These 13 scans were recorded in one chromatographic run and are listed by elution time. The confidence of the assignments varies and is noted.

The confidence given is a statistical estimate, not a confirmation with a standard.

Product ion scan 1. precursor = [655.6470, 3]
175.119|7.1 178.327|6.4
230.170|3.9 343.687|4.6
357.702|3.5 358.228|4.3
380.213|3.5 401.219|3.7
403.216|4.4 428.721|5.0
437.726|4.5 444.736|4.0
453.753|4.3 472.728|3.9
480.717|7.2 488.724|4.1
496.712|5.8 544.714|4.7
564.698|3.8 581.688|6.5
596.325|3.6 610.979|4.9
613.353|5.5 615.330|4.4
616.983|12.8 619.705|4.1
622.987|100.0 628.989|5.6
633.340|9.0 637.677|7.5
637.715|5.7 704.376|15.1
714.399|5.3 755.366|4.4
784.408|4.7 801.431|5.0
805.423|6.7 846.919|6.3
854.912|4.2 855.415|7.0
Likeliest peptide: [+229.1629]-QSSTATSSSSTGGS[+79.9663]VRR (prob. 85%) or [+229.1629]-QSSTATSSSST[+79.9663]GGSVRR (prob. 10%)
Same sequence; the site is what is uncertain.
Explained intensity: 59%
Species: Mus musculus
Measured neutral mass: 1963.919 Da
Assignments, assuming the first:
ion	m/z
y_1	175.119
whole tag	230.170
y_7-H3PO4++	357.702
b_1	358.228
y_8-H3PO4++	401.219
y_9-H3PO4++	444.736
y_6-H3PO4	613.353
b_4-H2O	615.330
p-H3PO4+++	622.987
b_4	633.340
b_5	704.376
y_7-H3PO4	714.399
y_16-H3PO4++	755.366
y_8-H3PO4	801.431
b_6	805.423
b_16-H3PO4++	846.919

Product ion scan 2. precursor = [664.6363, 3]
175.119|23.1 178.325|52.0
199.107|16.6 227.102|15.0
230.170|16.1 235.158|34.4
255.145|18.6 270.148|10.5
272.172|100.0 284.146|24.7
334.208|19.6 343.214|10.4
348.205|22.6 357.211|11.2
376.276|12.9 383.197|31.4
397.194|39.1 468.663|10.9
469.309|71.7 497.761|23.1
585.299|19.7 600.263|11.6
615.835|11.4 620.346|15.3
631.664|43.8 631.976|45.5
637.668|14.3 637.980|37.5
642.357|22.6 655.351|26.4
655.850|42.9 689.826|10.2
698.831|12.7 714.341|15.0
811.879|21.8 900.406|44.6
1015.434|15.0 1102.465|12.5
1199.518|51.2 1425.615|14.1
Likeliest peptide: [+229.1629]-RT[+79.9663]PEPSDGEESPEPR (prob. 99%)
Explained intensity: 64%
Species: Mus musculus
Measured neutral mass: 1990.887 Da
Assignments:
ion	m/z
y_1	175.119
int. PE-CO	199.107
int. PE	227.102
whole tag	230.170
b_2-H3PO4++	235.158
y_2-NH3	255.145
y_2	272.172
b_2++	284.146
b_4-H3PO4++	348.205
b_4++	397.194
b_2-H3PO4	469.309
b_7-H3PO4++	497.761
y_5	585.299
y_11++	600.263
p-H3PO4+++	631.976
b_11-H3PO4++	698.831
y_6	714.341
b_13-H3PO4++	811.879
y_8	900.406
y_9	1015.434
y_10	1102.465
y_11	1199.518
y_13	1425.615

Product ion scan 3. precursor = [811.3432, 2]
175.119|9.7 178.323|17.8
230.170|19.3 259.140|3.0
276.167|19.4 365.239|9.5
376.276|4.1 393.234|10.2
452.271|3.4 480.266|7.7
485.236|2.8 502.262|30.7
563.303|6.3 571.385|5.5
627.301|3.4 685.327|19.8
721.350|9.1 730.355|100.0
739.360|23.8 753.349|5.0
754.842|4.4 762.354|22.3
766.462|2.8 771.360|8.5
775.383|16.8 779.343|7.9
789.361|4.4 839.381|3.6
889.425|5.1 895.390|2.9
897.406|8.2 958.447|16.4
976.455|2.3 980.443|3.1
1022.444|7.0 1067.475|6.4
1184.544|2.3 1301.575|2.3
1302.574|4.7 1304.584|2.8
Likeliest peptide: [+229.1629]-YSM[+15.9949]PDNS[+79.9663]PETR (prob. 99%)
Explained intensity: 49%
Species: Mus musculus
Measured neutral mass: 1620.672 Da
Assignments:
ion	m/z
y_1	175.119
whole tag	230.170
y_2-NH3	259.140
y_2	276.167
a_1	365.239
b_1	393.234
a_2	452.271
b_2	480.266
y_4-NH3	485.236
y_4	502.262
b_3-CH4SO	563.303
b_3	627.301
y_6-H3PO4	685.327
p-H3PO4++	762.354
b_5-CH4SO	775.383
p-CH4SO++	779.343
b_5	839.381
b_6-CH4SO	889.425
y_8-H3PO4	897.406
b_7-H3PO4	1022.444

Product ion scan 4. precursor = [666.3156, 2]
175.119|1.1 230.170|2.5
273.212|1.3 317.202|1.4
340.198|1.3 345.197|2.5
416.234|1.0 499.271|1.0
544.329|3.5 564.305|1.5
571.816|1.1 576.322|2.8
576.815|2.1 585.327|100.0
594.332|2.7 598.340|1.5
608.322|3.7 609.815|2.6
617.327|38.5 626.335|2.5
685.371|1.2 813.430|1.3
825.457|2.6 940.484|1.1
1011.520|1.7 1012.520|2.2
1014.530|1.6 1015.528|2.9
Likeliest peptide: [+229.1629]-DAM[+15.9949]VS[+79.9663]QLSR (prob. 45%) or [+229.1629]-DAM[+15.9949]VSQLS[+79.9663]R (prob. 45%)
Same sequence; the site is what is uncertain.
Species: Mus musculus
Measured neutral mass: 1330.617 Da
Assignments, assuming the first:
ion	m/z
y_1	175.119
whole tag	230.170
a_1	317.202
b_1	345.197
b_2	416.234
b_3-CH4SO	499.271
b_4-CH4SO	598.340
p-H3PO4++	617.327

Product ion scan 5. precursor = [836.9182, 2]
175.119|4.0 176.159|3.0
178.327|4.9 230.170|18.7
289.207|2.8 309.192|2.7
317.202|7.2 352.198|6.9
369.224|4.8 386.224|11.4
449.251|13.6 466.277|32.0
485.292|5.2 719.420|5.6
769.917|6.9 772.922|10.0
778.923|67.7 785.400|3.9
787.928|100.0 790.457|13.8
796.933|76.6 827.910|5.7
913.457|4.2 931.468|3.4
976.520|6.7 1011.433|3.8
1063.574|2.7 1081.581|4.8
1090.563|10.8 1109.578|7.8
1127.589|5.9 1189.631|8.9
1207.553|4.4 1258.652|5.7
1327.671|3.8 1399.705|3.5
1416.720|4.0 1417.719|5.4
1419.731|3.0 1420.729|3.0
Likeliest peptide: [+229.1629]-SS[+79.9663]VNGEAGPVPPPR (prob. 98%)
Explained intensity: 58%
Species: Mus musculus
Measured neutral mass: 1671.822 Da
Assignments:
ion	m/z
y_1	175.119
whole tag	230.170
a_1	289.207
b_1	317.202
y_3-NH3	352.198
y_3	369.224
b_2-H3PO4	386.224
y_4-NH3	449.251
y_4	466.277
b_3-H3PO4	485.292
y_7	719.420
b_6-H3PO4	785.400
p-H3PO4++	787.928
y_8	790.457
p-H2O++	827.910
b_8-H3PO4	913.457
y_10	976.520
b_8	1011.433
y_11	1090.563
b_10-H3PO4	1109.578
y_12	1189.631
b_10	1207.553
y_13-H3PO4	1258.652

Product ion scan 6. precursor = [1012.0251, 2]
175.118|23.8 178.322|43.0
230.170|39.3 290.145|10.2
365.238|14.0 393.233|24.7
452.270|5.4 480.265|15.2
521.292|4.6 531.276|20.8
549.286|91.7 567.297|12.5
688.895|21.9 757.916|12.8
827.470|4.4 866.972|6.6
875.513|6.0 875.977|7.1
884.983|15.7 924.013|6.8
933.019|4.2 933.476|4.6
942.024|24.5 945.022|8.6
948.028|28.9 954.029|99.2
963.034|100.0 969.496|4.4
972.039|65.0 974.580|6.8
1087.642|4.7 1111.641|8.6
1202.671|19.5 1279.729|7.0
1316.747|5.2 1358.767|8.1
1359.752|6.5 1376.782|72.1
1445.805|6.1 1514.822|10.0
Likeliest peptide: [+229.1629]-YSS[+79.9663]PPAHVK[+229.1629]VEDR (prob. 99%)
Explained intensity: 54%
Species: Mus musculus
Measured neutral mass: 2022.036 Da
Assignments:
ion	m/z
y_1	175.118
whole tag	230.170
y_2	290.145
a_1	365.238
b_1	393.233
a_2	452.270
b_2	480.265
b_3-H3PO4	549.286
y_10++	688.895
y_5	875.513
b_12-H3PO4++	875.977
p-H3PO4++	963.034
y_6	974.580
y_7	1111.641
y_9	1279.729
y_10-H2O	1358.767
y_10-NH3	1359.752
y_10	1376.782
y_11-H3PO4	1445.805

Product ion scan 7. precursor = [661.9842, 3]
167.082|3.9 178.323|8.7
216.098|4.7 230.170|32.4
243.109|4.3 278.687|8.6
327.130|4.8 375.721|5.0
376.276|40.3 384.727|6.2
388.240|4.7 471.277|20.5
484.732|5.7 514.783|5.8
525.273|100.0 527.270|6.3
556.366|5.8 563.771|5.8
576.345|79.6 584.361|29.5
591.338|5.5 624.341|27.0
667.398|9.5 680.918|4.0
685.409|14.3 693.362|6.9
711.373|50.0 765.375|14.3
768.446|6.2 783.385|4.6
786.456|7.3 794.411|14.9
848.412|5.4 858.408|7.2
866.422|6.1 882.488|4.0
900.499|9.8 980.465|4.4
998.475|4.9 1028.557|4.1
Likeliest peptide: [+229.1629]-TGT[+79.9663]LTTNQM[+15.9949]SVC[+45.9877]K[+229.1629] (prob. 90%) or [+229.1629]-T[+79.9663]GTLTTNQM[+15.9949]SVC[+45.9877]K[+229.1629] (prob. 5%)
Same sequence; the site is what is uncertain.
Explained intensity: 70%
Species: Mus musculus
Measured neutral mass: 1982.931 Da
Assignments, assuming the first:
ion	m/z
int. TN	216.098
whole tag	230.170
int. NQ	243.109
y_1	376.276
b_2	388.240
b_3-H3PO4	471.277
y_6-H2O++	484.732
y_2	525.273
b_4-H3PO4	584.361
y_3	624.341
b_5-H3PO4	685.409
y_4-H2O	693.362
y_4	711.373
b_5-H2O	765.375
b_5	783.385
b_6-H3PO4	786.456
y_5-CH4SO	794.411
y_5	858.408
b_6-H2O	866.422
b_7-H3PO4	900.499
b_7-H2O	980.465
b_7	998.475
b_8-H3PO4	1028.557

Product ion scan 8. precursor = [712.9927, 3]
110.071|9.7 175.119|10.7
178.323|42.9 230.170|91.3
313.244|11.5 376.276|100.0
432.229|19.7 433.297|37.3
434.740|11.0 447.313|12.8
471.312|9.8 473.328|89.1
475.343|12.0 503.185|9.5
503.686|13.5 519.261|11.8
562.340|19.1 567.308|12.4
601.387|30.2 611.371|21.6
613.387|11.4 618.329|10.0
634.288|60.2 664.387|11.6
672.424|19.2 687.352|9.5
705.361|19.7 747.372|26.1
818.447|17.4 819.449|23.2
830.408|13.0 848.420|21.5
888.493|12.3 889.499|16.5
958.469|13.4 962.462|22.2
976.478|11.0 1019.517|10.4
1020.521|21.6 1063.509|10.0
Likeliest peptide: [+229.1629]-SSDDLTNTPC[+45.9877]TSS[+79.9663]PK[+229.1629] (prob. 70%) or [+229.1629]-SSDDLTNTPC[+45.9877]TS[+79.9663]SPK[+229.1629] (prob. 20%) or [+229.1629]-SSDDLTNTPC[+45.9877]T[+79.9663]SSPK[+229.1629] (prob. 10%)
Same sequence; the site is what is uncertain.
Species: Mus musculus
Measured neutral mass: 2135.956 Da
Assignments, assuming the first:
ion	m/z
whole tag	230.170
y_1	376.276
y_2	473.328
b_3	519.261
b_4	634.288
b_5	747.372
b_6-H2O	830.408
b_6	848.420
b_7	962.462
y_7-H3PO4	976.478
b_8	1063.509

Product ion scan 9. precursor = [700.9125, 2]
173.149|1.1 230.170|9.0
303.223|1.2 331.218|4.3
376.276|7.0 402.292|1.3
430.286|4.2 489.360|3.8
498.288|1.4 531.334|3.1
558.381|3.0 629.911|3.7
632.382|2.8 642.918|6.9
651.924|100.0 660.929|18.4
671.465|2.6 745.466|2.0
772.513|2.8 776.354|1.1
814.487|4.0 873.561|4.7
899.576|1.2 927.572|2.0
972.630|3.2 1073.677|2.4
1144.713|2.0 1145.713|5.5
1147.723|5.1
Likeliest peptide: [+229.1629]-TVTTLS[+79.9663]IK[+229.1629] (prob. 99%)
Explained intensity: 77%
Species: Mus musculus
Measured neutral mass: 1399.810 Da
Assignments:
ion	m/z
whole tag	230.170
a_1	303.223
b_1	331.218
y_1	376.276
a_2	402.292
b_2	430.286
y_2	489.360
b_3	531.334
y_3-H3PO4	558.381
b_4	632.382
p-H3PO4++	651.924
y_4-H3PO4	671.465
b_5	745.466
y_5-H3PO4	772.513
b_6-H3PO4	814.487
y_6-H3PO4	873.561
b_7-H3PO4	927.572
y_7-H3PO4	972.630

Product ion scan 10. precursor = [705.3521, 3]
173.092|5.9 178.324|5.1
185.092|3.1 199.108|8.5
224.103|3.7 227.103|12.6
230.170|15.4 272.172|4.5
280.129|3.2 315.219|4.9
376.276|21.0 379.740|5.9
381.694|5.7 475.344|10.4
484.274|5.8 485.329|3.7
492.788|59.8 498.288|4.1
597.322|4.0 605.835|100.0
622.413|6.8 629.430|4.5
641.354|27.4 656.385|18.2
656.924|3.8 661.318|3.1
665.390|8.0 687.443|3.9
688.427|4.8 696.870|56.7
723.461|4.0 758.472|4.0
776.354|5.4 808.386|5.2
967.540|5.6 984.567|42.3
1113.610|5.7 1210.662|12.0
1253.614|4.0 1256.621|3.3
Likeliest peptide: [+229.1629]-QM[+15.9949]SS[+79.9663]FVQNGSTFVK[+229.1629] (prob. 40%) or [+229.1629]-QM[+15.9949]S[+79.9663]SFVQNGSTFVK[+229.1629] (prob. 25%) or [+229.1629]-QM[+15.9949]SSFVQNGS[+79.9663]TFVK[+229.1629] (prob. 25%)
Same sequence; the site is what is uncertain.
Species: Mus musculus
Measured neutral mass: 2113.034 Da
Assignments, assuming the first:
ion	m/z
whole tag	230.170
y_1	376.276
y_2	475.344
y_3	622.413
b_4-H3PO4	661.318
y_4	723.461
b_5-H3PO4	808.386

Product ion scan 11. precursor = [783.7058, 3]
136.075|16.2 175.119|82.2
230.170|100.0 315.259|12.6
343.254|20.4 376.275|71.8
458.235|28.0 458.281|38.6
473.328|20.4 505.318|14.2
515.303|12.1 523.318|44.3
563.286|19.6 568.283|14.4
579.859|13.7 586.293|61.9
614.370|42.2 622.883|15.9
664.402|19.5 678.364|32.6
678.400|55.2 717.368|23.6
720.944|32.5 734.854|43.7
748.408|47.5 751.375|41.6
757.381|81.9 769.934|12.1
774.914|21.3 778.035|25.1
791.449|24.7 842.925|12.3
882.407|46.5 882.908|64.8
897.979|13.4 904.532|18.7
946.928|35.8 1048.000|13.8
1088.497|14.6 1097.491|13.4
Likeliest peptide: [+229.1629]-IDGYIISY[+79.9663]REEDQPADR (prob. 85%) or [+229.1629]-IDGYIIS[+79.9663]YREEDQPADR (prob. 15%)
Same sequence; the site is what is uncertain.
Explained intensity: 44%
Species: Mus musculus
Measured neutral mass: 2348.096 Da
Assignments, assuming the first:
ion	m/z
Imm-Y	136.075
y_1	175.119
whole tag	230.170
a_1	315.259
b_1	343.254
y_4	458.235
b_2	458.281
b_3	515.303
y_5-H2O	568.283
y_5	586.293
b_4	678.364
b_5	791.449
b_12++	882.407
b_12++ M+1	882.908
b_6	904.532
y_9-H2O	1097.491

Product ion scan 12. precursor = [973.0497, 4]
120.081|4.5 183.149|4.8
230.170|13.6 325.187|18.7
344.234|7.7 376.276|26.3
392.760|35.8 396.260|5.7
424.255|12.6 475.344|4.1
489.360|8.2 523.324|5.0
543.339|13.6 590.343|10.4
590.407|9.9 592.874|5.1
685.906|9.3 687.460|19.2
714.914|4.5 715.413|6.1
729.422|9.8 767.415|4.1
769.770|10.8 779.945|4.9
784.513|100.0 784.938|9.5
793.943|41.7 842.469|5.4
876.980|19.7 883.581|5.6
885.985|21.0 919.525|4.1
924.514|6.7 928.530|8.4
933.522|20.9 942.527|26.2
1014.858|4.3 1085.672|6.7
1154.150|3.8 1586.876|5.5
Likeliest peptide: [+229.1629]-VK[+229.1629]AVNDVGESEPSLPLNVVIQDDEVPPTIK[+229.1629] (prob. 99%)
Explained intensity: 85%
Species: Mus musculus
Measured neutral mass: 3888.170 Da
Assignments:
ion	m/z
whole tag	230.170
int. PLN	325.187
y_4++	344.234
y_1	376.276
y_5++	392.760
int. PLNV	424.255
y_2	489.360
int. PLNVV	523.324
b_6++	543.339
y_3	590.407
b_7++	592.874
b_9++	685.906
y_4	687.460
b_10++	729.422
y_5	784.513
b_11-H2O++	784.938
b_11++	793.943
b_12++	842.469
b_13-H2O++	876.980
y_6	883.581
b_13++	885.985
b_14-H2O++	933.522
b_14++	942.527
b_6	1085.672
b_18++	1154.150
b_11	1586.876

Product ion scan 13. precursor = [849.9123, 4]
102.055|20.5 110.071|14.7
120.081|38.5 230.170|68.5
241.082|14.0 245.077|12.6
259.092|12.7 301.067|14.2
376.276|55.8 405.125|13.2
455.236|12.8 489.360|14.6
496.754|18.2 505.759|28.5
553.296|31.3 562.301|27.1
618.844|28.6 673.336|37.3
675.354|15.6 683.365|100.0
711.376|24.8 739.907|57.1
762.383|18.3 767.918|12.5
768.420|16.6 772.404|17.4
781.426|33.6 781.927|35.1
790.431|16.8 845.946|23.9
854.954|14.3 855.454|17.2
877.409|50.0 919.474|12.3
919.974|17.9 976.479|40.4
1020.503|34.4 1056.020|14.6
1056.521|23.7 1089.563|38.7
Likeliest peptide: [+229.1629]-GSSPDVHTLLEITEESDAVLVDK[+229.1629]SDS[+79.9663]D (prob. 50%) or [+229.1629]-GSSPDVHTLLEITEESDAVLVDK[+229.1629]S[+79.9663]DSD (prob. 45%)
Same sequence; the site is what is uncertain.
Species: Mus musculus
Measured neutral mass: 3395.620 Da
Assignments, assuming the first:
ion	m/z
Imm-E	102.055
Imm-H	110.071
whole tag	230.170
int. EE-H2O	241.082
int. EE	259.092
y_4-H3PO4	405.125
b_7++	455.236
b_8-H2O++	496.754
b_8++	505.759
b_9-H2O++	553.296
b_9++	562.301
b_10++	618.844
b_5	673.336
int. DK[+229.1629]SD	675.354
b_11++	683.365
b_12++	739.907
y_5-H3PO4	762.383
b_6	772.404
b_13-H2O++	781.426
b_13-H2O++ M+1	781.927
b_13++	790.431
b_14-H2O++	845.946
b_14++	854.954
b_14++ M+1	855.454
y_6-H3PO4	877.409
b_15++	919.474
b_15++ M+1	919.974
y_7-H3PO4	976.479
b_17++	1020.503
b_18++	1056.020
b_18++ M+1	1056.521
y_8-H3PO4	1089.563

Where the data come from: Source species: Mus musculus. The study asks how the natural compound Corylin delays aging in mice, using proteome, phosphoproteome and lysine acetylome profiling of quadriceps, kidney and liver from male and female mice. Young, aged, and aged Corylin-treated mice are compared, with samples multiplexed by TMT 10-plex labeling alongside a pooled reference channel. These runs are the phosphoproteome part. Sample conditions: strain: C57BL/6J; material: quadriceps muscle; extract: TiO2 phosphopeptide enrichment (acetyl-lysine flow-through); sex: male; mixed groups: young, aged, aged + Corylin, pooled reference. The enzyme used for digestion was trypsin. Spectra from Orbitrap Fusion Lumos.